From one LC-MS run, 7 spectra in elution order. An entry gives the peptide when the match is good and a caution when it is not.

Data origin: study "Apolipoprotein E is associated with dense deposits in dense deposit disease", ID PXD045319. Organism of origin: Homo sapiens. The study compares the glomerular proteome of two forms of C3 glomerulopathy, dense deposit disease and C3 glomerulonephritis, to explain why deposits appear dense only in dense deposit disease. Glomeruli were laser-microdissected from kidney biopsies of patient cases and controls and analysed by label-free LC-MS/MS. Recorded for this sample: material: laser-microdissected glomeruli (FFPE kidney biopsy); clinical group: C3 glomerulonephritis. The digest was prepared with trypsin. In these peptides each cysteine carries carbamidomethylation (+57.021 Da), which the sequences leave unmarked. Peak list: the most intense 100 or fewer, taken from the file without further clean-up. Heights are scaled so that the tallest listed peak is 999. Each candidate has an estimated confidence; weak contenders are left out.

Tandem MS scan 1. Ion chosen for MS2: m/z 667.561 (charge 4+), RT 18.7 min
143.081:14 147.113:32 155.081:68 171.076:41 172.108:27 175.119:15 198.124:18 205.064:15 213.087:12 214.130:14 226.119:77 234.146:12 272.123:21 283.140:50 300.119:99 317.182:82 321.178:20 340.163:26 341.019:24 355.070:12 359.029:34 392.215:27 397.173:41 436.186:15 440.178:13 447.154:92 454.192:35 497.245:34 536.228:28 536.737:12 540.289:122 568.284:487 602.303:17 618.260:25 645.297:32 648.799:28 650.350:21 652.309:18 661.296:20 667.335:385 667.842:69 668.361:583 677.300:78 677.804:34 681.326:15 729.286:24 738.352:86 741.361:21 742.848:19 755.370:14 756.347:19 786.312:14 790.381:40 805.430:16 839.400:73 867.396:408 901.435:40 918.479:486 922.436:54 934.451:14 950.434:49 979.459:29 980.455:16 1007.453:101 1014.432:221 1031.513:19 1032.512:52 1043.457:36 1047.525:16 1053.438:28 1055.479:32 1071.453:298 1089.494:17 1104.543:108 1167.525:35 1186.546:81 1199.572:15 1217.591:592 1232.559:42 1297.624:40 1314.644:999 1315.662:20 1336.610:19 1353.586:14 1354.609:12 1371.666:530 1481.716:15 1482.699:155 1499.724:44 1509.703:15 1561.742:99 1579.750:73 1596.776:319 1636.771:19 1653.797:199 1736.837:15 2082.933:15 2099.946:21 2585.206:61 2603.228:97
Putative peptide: RGP(+15.99)P(+15.99)GAP(+15.99)GEM(+15.99)GPQGPP(+15.99)GEP(+15.99)GFRGAP(+15.99)GK [75%]
Fragment ions:
ion	m/z
y(1)+	147.113
y(3)+	317.182
y(8)+	805.430
y(9)+	918.479
y(10)+	1047.525
y(11)+	1104.543
y(12)+	1217.591
y(13)+	1314.644
y(14)+	1371.666
y(15)+	1499.724
y(16)+	1596.776
y(17)+	1653.797
y(21)+	2099.946
b(2)+	214.130
b(5)+	497.245
b(6)+	568.284
b(7)+	681.326
b(8)+	738.352
b(9)+	867.396
b(10)+	1014.432
b(11)+	1071.453
b(11)++	536.228
b(14)+	1353.586
b(14)++	677.300
b(25)++	1232.559
y(12)-H2O+	1199.572
y(13)-NH3+	1297.624
y(15)-H2O+	1481.716
y(15)-NH3+	1482.699
y(15)-H2O++	741.361
y(16)-NH3+	1579.750
y(16)-NH3++	790.381
y(17)-NH3+	1636.771
y(18)-CH4SO+	1736.837
y(21)-NH3+	2082.933
b(10)-CH4SO+	950.434
b(11)-CH4SO+	1007.453
b(11)-H2O+	1053.438
b(24)-NH3++	1167.525
a(6)+	540.289
a(9)+	839.400
a(11)+	1043.457
int(GP(+15.99)-CO)	143.081
int(GP)	155.081
int(GP(+15.99))	171.076
int(PQ-CO)	198.124
int(M(+15.99)G)	205.064
int(PQ)	226.119
int(GPQ)	283.140
int(P(+15.99)GE)	300.119
int(GPQG)	340.163
int(PP(+15.99)GE)	397.173
int(P(+15.99)GEM(+15.99))	447.154
int(P(+15.99)GFRGA)	602.303
b(14)++ M+1	677.804

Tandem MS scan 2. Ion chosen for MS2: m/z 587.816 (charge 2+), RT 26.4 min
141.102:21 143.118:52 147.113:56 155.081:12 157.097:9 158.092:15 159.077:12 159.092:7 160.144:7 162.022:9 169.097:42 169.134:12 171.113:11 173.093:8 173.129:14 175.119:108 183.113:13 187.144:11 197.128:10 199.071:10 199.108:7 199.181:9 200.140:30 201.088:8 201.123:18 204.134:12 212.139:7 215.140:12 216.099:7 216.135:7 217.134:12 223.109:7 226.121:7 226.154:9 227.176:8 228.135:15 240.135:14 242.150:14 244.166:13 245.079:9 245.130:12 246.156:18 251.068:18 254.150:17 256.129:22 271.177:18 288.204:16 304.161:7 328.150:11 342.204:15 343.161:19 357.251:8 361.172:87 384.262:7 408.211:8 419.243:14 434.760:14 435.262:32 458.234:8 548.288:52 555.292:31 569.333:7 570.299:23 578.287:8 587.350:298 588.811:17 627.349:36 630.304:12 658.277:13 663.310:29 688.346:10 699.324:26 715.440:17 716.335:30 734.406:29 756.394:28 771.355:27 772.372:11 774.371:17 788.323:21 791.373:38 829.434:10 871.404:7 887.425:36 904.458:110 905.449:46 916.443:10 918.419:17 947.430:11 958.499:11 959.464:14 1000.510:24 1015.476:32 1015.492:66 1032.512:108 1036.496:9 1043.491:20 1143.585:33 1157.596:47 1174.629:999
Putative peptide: K(+14.02)QLQDEMLR [90%]
Fragment ions:
ion	m/z
y(1)+	175.119
y(2)+	288.204
y(3)+	419.243
y(4)+	548.288
y(5)+	663.310
y(6)+	791.373
y(7)+	904.458
y(8)+	1032.512
b(2)+	271.177
b(3)+	384.262
b(5)+	627.349
b(6)+	756.394
b(7)+	887.425
b(8)+	1000.510
y(1)-NH3+	158.092
y(8)-NH3+	1015.492
b(2)-NH3+	254.150
precursor+	1174.629

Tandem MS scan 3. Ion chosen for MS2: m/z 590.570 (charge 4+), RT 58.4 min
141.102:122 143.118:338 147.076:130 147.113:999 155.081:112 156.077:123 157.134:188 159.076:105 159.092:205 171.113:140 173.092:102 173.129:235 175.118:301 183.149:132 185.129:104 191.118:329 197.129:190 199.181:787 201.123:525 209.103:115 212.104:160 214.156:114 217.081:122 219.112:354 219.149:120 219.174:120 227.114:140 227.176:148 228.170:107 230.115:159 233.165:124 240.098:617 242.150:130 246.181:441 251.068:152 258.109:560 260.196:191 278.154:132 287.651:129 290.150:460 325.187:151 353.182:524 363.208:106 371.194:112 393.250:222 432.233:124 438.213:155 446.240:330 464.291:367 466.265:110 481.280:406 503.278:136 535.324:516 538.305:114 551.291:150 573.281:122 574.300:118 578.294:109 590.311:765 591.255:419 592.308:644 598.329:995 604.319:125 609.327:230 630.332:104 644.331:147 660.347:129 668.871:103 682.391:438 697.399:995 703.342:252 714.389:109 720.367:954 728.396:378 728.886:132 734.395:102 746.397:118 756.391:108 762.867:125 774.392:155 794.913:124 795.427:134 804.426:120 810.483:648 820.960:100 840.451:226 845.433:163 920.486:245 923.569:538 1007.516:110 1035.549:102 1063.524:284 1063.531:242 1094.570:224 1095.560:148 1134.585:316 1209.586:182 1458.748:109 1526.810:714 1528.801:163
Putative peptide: K(+14.02)GYTQQLAFRQPSSAFAAFVK [90%]
Fragment ions:
ion	m/z
y(1)+	147.113
y(2)+	246.181
y(3)+	393.250
y(3)++	197.129
y(4)+	464.291
y(5)+	535.324
y(6)+	682.391
y(8)+	840.451
y(13)++	728.396
y(14)+	1526.810
b(3)+	363.208
b(5)+	592.308
b(6)+	720.367
y(2)-H2O+	228.170
y(10)-NH3+	1007.516
y(11)-H2O+	1134.585
b(4)-H2O+	446.240
b(5)-H2O+	574.300
b(5)-H2O++	287.651
b(6)-NH3+	703.342
b(14)-H2O++	794.913
int(AFA)	290.150
int(FRQ)	432.233

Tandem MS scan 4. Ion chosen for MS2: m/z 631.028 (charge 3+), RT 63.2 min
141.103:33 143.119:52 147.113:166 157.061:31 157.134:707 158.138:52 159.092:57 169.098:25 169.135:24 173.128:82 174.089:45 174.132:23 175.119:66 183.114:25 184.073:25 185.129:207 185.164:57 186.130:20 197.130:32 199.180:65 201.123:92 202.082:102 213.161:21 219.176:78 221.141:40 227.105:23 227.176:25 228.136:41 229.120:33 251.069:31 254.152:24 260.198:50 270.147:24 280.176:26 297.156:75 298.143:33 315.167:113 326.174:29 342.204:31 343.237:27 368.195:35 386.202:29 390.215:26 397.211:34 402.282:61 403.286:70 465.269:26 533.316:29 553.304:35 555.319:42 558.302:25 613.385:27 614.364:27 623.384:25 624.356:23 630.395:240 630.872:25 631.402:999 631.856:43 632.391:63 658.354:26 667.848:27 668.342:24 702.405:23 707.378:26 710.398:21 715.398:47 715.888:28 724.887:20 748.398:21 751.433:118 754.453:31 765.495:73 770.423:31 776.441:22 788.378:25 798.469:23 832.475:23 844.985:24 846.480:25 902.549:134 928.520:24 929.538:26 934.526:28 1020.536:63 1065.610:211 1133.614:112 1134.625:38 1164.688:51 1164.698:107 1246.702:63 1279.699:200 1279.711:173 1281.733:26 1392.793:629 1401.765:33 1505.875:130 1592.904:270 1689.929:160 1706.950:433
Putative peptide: ALNSIIDVYHK(+14.02)YSLIK [90%]
Fragment ions:
ion	m/z
y(1)+	147.113
y(2)+	260.198
y(5)+	623.384
y(6)+	765.495
y(7)+	902.549
y(8)+	1065.610
y(8)++	533.316
y(9)+	1164.688
y(10)+	1279.699
y(11)+	1392.793
y(12)+	1505.875
y(13)+	1592.904
y(14)+	1706.950
b(2)+	185.129
b(4)+	386.202
y(14)-NH3+	1689.929
y(14)-H2O++	844.985
b(4)-H2O+	368.195
b(12)-H2O++	707.378
a(2)+	157.134
int(SI-CO)	173.128
int(NS-CO)	174.089
int(SI-H2O)	183.114
int(NS-H2O)	184.073
int(II-CO)	199.180
int(SI)	201.123
int(NS)	202.082
int(II)	227.176
int(LN)	228.136
int(ID)	229.120
int(HK(+14.02))	280.176
int(LNS-H2O)	297.156
int(LNS)	315.167
int(IID)	342.204
a(2)+ M+1	158.138
int(SI-CO) M+1	174.132
b(2)+ M+1	186.130

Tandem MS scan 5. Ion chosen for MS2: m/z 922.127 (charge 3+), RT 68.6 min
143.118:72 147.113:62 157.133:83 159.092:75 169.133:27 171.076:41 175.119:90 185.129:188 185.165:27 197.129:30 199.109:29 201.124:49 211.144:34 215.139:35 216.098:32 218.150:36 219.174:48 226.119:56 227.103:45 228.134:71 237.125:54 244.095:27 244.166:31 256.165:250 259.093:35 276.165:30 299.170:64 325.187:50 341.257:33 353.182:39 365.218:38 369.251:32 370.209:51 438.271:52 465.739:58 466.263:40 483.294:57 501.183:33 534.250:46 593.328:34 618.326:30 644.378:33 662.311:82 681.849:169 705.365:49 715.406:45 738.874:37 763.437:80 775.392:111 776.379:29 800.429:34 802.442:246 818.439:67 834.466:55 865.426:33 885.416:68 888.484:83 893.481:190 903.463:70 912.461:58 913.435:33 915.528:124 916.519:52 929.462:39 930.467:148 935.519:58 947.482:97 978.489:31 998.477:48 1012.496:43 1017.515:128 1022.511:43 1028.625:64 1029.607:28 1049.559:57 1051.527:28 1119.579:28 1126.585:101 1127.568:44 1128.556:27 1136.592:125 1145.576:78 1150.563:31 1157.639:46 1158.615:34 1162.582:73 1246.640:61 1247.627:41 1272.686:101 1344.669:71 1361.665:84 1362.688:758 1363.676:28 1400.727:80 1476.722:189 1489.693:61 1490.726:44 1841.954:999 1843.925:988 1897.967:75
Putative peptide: FAK(+14.02)DAASLESQLQDTQELLQEETR [75%] / FAKD(+14.02)AASLESQLQDTQELLQEETR [10%]
Fragment ions for the first candidate:
ion	m/z
y(1)+	175.119
y(2)+	276.165
y(4)+	534.250
y(5)+	662.311
y(6)+	775.392
y(7)+	888.484
y(8)+	1017.515
y(9)+	1145.576
y(10)+	1246.640
y(11)+	1361.665
y(12)+	1489.693
b(6)+	618.326
b(7)+	705.365
b(7)++	353.182
b(8)+	818.439
b(9)+	947.482
b(11)+	1162.582
y(9)-H2O+	1127.568
y(9)-NH3+	1128.556
b(8)-H2O+	800.429
b(9)-H2O+	929.462
b(9)-NH3+	930.467
b(9)-NH3++	465.739
b(16)-H2O++	865.426

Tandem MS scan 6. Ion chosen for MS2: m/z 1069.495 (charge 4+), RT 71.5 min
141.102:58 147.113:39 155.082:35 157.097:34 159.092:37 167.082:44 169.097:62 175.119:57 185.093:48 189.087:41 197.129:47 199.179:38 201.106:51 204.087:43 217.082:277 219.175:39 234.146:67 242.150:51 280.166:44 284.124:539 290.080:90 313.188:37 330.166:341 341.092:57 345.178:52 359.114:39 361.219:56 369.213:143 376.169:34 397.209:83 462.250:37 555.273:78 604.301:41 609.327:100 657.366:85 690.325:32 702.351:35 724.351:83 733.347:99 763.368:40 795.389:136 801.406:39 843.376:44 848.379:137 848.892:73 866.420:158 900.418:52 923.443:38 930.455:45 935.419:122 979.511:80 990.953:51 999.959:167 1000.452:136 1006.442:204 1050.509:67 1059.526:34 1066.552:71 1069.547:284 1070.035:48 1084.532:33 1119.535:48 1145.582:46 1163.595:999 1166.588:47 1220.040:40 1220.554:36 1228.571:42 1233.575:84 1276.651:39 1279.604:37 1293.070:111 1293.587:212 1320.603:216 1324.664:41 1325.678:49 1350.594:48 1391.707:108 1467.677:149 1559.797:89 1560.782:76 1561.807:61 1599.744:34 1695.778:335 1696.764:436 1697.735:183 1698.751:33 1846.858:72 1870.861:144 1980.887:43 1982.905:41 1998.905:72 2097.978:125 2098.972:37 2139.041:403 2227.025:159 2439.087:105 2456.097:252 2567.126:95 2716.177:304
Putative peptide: ECCEK(+14.02)PLLEKSHCIAEVENDEMPADLPSLAADFVESK [40%] / ECCEKPLLEK(+14.02)SHCIAEVENDEMPADLPSLAADFVESK [40%] / ECCEKPLLE(+14.02)KSHCIAEVENDEMPADLPSLAADFVESK [5%] / ECCE(+14.02)KPLLEKSHCIAEVENDEMPADLPSLAADFVESK [5%]
Fragment ions for the first candidate:
ion	m/z
y(1)+	147.113
y(2)+	234.146
y(4)+	462.250
y(5)+	609.327
y(6)+	724.351
y(7)+	795.389
y(8)+	866.420
y(9)+	979.511
y(10)+	1066.552
y(11)+	1163.595
y(13)+	1391.707
y(15)+	1559.797
b(2)+	290.080
b(12)++	763.368
b(13)++	843.376
b(16)+	1998.905
b(16)++	999.959
b(17)+	2097.978
b(18)+	2227.025
b(20)+	2456.097
b(21)++	1293.070
b(22)+	2716.177
y(3)-H2O+	345.178
y(11)-H2O+	1145.582
b(16)-H2O+	1980.887
b(16)-H2O++	990.953
b(20)-NH3+	2439.087
b(20)-NH3++	1220.040
b(21)-H2O+	2567.126
b(29)-NH3++	1696.764
int(PA-CO)	141.102
int(PS-CO)	157.097
int(PS-H2O)	167.082
int(PA)	169.097
int(PS)	185.093
int(ES-CO)	189.087
int(ES)	217.082
int(PAD)	284.124
int(EK(+14.02)P)	369.213
int(PADL)	397.209
b(17)+ M+1	2098.972

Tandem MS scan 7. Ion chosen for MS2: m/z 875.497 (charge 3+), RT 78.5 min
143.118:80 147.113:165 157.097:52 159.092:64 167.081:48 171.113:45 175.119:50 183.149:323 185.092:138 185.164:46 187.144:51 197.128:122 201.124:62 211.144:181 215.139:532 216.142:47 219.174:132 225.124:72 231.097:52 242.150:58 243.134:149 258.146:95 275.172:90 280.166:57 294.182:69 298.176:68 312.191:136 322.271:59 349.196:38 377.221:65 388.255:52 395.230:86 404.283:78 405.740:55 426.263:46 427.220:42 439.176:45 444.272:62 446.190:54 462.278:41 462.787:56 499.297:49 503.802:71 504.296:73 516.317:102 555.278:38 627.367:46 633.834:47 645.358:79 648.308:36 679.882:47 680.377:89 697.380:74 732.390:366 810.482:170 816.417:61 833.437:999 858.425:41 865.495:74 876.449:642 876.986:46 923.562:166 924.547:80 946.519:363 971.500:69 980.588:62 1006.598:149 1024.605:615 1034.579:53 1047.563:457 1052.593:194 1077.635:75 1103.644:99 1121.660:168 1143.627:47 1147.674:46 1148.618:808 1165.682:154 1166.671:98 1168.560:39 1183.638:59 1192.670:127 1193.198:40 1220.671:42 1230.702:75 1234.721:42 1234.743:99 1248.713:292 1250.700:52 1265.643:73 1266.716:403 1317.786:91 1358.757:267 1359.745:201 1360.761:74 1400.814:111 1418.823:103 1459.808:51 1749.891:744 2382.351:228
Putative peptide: ELPSLEQK(+14.02)LLTPITTLTSEQIQK [75%] / ELPSLE(+14.02)QKLLTPITTLTSEQIQK [10%]
Fragment ions for the first candidate:
ion	m/z
y(1)+	147.113
y(2)+	275.172
y(3)+	388.255
y(4)+	516.317
y(5)+	645.358
y(6)+	732.390
y(7)+	833.437
y(8)+	946.519
y(9)+	1047.563
y(10)+	1148.618
y(12)+	1358.757
y(12)++	679.882
y(13)+	1459.808
y(21)+	2382.351
b(2)+	243.134
b(4)+	427.220
b(9)+	1052.593
b(10)+	1165.682
y(2)-NH3+	258.146
y(7)-NH3+	816.417
b(2)-H2O+	225.124
b(9)-H2O+	1034.579
b(10)-H2O+	1147.674
b(11)-H2O+	1248.713
a(2)+	215.139
a(3)+	312.191
a(9)+	1024.605
int(PS-CO)	157.097
int(PS-H2O)	167.081
int(LP-CO)	183.149
int(PS)	185.092
int(SL)	201.124
int(LP)	211.144
int(QI)	242.150
int(LPS-H2O)	280.166
int(LPS)	298.176
int(TSEQ)	446.190
int(PSLEQ)	555.278
a(2)+ M+1	216.142